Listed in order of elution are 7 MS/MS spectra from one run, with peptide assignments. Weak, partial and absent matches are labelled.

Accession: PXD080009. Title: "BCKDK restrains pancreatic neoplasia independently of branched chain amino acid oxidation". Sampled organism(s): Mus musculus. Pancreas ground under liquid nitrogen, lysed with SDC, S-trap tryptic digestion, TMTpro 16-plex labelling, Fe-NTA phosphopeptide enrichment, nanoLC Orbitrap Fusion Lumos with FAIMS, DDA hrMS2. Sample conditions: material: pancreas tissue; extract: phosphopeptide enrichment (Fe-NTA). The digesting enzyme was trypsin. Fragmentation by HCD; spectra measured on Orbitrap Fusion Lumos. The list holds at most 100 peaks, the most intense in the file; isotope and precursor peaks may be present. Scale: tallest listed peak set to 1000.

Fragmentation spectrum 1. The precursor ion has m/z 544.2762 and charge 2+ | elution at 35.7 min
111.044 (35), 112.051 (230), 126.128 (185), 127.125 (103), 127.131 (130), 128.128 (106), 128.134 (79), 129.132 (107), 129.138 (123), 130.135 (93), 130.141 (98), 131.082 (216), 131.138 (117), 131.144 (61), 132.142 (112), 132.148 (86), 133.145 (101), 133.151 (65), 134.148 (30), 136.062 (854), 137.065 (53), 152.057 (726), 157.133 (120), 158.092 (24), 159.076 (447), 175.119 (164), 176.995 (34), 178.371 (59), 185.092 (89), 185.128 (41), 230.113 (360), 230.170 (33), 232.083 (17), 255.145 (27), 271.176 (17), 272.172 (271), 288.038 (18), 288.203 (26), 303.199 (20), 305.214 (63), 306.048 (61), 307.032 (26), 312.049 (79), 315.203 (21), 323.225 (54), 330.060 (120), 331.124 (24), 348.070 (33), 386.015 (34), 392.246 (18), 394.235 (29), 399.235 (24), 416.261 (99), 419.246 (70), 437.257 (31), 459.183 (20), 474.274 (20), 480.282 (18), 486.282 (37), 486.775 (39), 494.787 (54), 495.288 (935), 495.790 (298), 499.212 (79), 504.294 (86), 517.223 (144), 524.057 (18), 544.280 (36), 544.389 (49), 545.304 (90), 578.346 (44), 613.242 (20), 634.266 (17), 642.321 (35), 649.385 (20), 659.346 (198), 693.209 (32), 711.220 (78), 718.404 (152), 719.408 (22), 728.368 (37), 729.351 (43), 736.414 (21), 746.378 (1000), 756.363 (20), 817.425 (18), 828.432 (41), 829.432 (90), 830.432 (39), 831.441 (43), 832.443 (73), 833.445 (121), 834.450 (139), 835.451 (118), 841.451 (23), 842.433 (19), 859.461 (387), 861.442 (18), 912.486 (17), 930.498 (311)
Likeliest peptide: (+304.21)-SSVAS(+79.97)PR
Match confidence: likely
Peaks accounted for: 126.128 is tag reporter | 127.125 is tag reporter | 127.131 is tag reporter | 128.128 is tag reporter | 128.134 is tag reporter | 129.132 is tag reporter | 129.138 is tag reporter | 130.135 is tag reporter | 130.141 is tag reporter | 131.138 is tag reporter | 131.144 is tag reporter | 132.142 is tag reporter | 132.148 is tag reporter | 133.145 is tag reporter | 133.151 is tag reporter | 134.148 is tag reporter | 158.092 is y1-NH3 | 175.119 is y1 | 255.145 is y2-NH3 | 272.172 is y2 | 305.214 is tag ion | 392.246 is b1 | 495.288 is p-H3PO4++ | 495.790 is p-H3PO4++ 13C | 544.280 is p++ | 578.346 is b3 | 649.385 is b4 | 718.404 is b5-H3PO4 | 719.408 is b5-H3PO4 13C

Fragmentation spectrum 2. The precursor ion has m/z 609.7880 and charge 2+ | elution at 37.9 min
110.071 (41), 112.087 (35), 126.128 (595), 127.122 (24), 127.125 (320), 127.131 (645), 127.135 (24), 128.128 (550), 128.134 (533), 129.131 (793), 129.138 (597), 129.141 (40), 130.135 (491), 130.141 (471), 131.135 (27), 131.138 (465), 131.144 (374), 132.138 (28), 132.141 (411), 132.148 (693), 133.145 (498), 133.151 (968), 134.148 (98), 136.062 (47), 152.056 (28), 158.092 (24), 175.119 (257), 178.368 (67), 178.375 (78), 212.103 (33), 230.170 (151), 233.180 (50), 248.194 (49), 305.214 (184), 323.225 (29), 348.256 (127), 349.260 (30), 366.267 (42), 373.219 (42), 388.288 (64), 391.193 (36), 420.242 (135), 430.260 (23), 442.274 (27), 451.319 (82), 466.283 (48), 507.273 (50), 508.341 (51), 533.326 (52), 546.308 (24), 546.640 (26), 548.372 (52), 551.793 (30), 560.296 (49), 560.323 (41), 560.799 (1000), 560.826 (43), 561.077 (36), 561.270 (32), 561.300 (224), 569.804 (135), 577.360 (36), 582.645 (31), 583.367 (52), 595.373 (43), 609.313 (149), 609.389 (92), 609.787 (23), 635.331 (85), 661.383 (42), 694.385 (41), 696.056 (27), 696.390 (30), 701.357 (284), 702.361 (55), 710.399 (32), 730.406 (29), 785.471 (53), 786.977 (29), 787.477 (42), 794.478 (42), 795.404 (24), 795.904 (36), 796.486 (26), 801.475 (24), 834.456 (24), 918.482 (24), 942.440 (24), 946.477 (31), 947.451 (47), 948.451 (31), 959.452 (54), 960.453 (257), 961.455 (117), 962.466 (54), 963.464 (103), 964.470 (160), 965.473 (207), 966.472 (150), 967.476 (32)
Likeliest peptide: (+304.21)-DLQS(+79.97)SER
Match confidence: unlikely
Peaks accounted for: 112.087 is imm. R-NH3 | 126.128 is tag reporter | 127.122 is tag reporter | 127.125 is tag reporter | 127.131 is tag reporter | 127.135 is tag reporter | 128.128 is tag reporter | 128.134 is tag reporter | 129.131 is tag reporter | 129.138 is tag reporter | 129.141 is tag reporter | 130.135 is tag reporter | 130.141 is tag reporter | 131.135 is tag reporter | 131.138 is tag reporter | 131.144 is tag reporter | 132.138 is tag reporter | 132.141 is tag reporter | 132.148 is tag reporter | 133.145 is tag reporter | 133.151 is tag reporter | 134.148 is tag reporter | 158.092 is y1-NH3 | 175.119 is y1 | 305.214 is tag ion | 391.193 is y3 | 420.242 is b1 | 533.326 is b2 | 560.799 is p-H3PO4++ | 609.787 is p++ | 661.383 is b3 | 701.357 is y6-H3PO4 | 702.361 is y6-H3PO4 13C | 730.406 is b4-H3PO4 | 946.477 is b6-H3PO4

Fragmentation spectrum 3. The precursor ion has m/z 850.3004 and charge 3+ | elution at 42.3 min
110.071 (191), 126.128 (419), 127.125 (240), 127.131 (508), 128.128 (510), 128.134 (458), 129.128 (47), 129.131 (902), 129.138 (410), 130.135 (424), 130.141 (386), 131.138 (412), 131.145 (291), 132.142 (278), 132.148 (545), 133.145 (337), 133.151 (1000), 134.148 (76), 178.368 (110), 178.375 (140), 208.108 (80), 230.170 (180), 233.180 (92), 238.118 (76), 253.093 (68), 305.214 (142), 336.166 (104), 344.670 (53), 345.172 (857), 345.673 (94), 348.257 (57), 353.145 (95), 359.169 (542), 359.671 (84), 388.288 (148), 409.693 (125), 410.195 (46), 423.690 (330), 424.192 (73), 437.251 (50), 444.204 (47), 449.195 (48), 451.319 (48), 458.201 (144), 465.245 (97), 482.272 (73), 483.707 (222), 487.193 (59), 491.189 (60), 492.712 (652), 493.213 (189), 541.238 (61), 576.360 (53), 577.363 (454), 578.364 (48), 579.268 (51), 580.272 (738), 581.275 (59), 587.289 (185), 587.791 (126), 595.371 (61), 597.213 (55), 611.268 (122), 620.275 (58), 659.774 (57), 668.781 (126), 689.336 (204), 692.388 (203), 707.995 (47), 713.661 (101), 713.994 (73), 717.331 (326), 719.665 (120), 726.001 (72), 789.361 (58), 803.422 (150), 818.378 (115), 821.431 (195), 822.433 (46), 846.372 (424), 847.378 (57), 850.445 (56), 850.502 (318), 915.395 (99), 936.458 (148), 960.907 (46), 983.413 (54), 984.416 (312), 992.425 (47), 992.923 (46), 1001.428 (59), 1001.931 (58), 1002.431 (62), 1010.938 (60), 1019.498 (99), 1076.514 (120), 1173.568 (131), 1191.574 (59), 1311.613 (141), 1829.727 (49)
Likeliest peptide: no reliable match

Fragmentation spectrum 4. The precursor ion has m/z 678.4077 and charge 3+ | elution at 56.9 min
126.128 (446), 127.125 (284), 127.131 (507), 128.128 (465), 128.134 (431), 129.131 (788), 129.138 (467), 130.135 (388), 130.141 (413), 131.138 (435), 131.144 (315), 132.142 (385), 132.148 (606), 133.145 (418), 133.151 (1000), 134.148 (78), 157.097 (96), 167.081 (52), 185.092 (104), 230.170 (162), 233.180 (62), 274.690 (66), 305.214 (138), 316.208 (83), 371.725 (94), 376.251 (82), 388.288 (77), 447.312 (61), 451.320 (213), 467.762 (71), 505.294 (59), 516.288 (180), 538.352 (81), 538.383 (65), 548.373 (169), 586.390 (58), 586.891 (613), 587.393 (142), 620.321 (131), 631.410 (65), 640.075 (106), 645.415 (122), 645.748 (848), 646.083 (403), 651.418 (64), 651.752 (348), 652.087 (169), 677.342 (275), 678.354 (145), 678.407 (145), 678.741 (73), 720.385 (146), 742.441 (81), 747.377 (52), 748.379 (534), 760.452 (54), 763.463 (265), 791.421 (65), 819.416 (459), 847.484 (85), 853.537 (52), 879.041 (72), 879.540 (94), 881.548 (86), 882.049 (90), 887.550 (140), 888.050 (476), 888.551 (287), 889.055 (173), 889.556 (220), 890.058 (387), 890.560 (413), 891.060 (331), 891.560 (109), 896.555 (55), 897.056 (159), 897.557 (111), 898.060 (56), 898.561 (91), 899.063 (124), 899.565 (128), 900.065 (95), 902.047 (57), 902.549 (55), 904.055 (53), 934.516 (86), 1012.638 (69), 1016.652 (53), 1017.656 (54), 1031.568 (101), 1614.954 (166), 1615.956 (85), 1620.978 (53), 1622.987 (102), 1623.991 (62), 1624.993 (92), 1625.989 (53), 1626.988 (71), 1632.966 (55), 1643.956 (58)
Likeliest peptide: (+304.21)-K(+304.21)RPLS(+79.97)PQSK(+304.21)
Match confidence: likely
Peaks accounted for: 126.128 is tag reporter | 127.125 is tag reporter | 127.131 is tag reporter | 128.128 is tag reporter | 128.134 is tag reporter | 129.131 is tag reporter | 129.138 is tag reporter | 130.135 is tag reporter | 130.141 is tag reporter | 131.138 is tag reporter | 131.144 is tag reporter | 132.142 is tag reporter | 132.148 is tag reporter | 133.145 is tag reporter | 133.151 is tag reporter | 134.148 is tag reporter | 305.214 is tag ion | 447.312 is b2++ | 451.320 is y1 | 538.352 is y2 | 586.891 is b5-H3PO4++ | 587.393 is b5-H3PO4++ 13C | 645.748 is p-H3PO4+++ | 646.083 is p-H3PO4+++ 13C | 678.407 is p+++ | 678.741 is p+++ 13C | 763.463 is y4

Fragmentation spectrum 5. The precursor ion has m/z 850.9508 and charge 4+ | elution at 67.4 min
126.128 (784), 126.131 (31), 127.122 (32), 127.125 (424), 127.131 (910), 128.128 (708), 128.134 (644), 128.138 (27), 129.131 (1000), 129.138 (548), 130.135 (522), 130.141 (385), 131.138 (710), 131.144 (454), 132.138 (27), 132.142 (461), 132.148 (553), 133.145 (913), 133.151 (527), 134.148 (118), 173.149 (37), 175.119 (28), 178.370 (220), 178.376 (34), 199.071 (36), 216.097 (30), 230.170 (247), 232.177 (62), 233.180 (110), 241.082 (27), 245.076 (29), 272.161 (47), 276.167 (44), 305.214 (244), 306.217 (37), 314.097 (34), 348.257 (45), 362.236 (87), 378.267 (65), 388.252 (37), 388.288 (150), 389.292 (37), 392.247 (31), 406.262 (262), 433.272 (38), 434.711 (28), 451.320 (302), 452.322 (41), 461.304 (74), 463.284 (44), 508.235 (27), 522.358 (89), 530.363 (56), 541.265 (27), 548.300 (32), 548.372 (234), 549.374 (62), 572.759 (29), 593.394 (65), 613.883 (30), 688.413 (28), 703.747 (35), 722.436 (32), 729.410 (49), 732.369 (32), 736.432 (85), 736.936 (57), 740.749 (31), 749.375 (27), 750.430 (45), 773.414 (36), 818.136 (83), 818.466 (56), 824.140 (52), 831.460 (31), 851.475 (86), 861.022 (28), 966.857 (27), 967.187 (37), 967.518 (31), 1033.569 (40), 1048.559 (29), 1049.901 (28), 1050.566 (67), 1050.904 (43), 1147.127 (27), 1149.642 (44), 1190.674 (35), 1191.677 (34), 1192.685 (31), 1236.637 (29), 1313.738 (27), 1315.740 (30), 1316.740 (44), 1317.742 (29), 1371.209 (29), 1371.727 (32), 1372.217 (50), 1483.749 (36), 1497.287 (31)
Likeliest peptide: not identified

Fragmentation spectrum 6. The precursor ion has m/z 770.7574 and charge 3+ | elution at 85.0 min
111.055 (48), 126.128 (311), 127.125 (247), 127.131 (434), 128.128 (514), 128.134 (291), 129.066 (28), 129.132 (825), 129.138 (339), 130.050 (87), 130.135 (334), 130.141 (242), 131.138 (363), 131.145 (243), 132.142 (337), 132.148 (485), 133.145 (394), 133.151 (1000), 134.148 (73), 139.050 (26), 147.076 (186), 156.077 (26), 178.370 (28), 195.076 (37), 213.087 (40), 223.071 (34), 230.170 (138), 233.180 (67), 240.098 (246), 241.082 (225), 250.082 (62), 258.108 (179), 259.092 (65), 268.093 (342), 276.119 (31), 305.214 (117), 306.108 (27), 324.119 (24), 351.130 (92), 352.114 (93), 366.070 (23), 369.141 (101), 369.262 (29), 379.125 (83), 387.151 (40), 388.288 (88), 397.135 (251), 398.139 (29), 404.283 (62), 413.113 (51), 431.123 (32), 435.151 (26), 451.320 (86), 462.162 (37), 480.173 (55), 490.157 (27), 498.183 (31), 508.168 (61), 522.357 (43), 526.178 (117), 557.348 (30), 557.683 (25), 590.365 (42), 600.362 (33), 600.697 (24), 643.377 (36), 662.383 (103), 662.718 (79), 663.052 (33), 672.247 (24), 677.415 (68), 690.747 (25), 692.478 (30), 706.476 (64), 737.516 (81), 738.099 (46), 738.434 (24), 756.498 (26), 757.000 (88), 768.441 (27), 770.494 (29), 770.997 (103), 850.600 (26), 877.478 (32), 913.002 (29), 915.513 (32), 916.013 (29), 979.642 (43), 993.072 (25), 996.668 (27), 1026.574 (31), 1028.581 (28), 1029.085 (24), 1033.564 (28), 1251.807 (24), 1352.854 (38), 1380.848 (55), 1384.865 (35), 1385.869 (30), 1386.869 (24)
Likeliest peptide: (+304.21)-VVK(+304.21)EDGVMS(+79.97)PEK(+304.21)
Match confidence: probable
Chemical formula: C80[13C]21H172N17[15N]6O32PS; Theoretical neutral mass: 2309.2524 Da; Share of listed intensity explained: 60%; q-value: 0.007; Source protein: Reticulon-4 (Rtn4, Q99P72); Position in protein: 336-347; Species: Mus musculus
Peaks accounted for: 126.128 is tag reporter | 127.125 is tag reporter | 127.131 is tag reporter | 128.128 is tag reporter | 128.134 is tag reporter | 129.132 is tag reporter | 129.138 is tag reporter | 130.135 is tag reporter | 130.141 is tag reporter | 131.138 is tag reporter | 131.145 is tag reporter | 132.142 is tag reporter | 132.148 is tag reporter | 133.145 is tag reporter | 133.151 is tag reporter | 134.148 is tag reporter | 305.214 is tag ion | 404.283 is b1 | 451.320 is y1 | 590.365 is b5++ | 677.415 is y3 | 738.099 is p-H3PO4+++ | 738.434 is p-H3PO4+++ 13C | 768.441 is b9-H3PO4++ | 877.478 is y5-H3PO4 | 1033.564 is y7-H3PO4

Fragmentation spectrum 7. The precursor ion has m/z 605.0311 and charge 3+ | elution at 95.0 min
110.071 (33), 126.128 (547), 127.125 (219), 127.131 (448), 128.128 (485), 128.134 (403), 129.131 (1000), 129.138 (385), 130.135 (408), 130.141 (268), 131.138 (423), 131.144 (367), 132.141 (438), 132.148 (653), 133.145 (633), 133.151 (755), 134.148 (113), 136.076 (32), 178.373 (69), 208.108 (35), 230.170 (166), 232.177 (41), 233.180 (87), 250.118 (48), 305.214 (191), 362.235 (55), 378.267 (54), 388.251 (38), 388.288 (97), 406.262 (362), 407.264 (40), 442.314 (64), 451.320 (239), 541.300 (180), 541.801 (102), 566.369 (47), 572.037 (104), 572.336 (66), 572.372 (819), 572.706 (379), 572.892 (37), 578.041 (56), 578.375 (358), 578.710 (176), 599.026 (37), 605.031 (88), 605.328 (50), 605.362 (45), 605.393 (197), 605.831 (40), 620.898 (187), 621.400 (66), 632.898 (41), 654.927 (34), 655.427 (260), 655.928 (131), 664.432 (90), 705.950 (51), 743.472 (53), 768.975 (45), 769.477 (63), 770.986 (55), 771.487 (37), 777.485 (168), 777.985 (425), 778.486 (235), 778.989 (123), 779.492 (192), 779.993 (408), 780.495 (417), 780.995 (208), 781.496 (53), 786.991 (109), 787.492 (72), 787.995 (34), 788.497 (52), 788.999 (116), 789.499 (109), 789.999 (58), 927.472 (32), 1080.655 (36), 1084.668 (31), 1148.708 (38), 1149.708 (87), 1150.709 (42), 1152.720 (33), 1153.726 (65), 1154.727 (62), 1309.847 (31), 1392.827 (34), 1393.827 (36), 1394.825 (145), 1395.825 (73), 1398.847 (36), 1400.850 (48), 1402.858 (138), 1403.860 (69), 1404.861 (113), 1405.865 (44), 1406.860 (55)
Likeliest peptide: (+304.21)-TPS(+79.97)FLK(+304.21)K(+304.21)
Match confidence: probable
Chemical formula: C63[13C]21H141N12[15N]6O22P; Theoretical neutral mass: 1812.0732 Da; Share of listed intensity explained: 61%; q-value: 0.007
Peaks accounted for: 126.128 is tag reporter | 127.125 is tag reporter | 127.131 is tag reporter | 128.128 is tag reporter | 128.134 is tag reporter | 129.131 is tag reporter | 129.138 is tag reporter | 130.135 is tag reporter | 130.141 is tag reporter | 131.138 is tag reporter | 131.144 is tag reporter | 132.141 is tag reporter | 132.148 is tag reporter | 133.145 is tag reporter | 133.151 is tag reporter | 134.148 is tag reporter | 305.214 is tag ion | 378.267 is a1 | 406.262 is b1 | 407.264 is b1 13C | 442.314 is y2++ | 451.320 is y1 | 572.336 is b3-H3PO4 | 572.372 is p-H3PO4+++ | 572.706 is p-H3PO4+++ 13C | 599.026 is p-H2O+++ | 605.031 is p+++ | 605.362 is p+++ 13C | 632.898 is b6-H3PO4++ | 655.427 is y6-H3PO4++ | 655.928 is y6-H3PO4++ 13C | 1309.847 is y6-H3PO4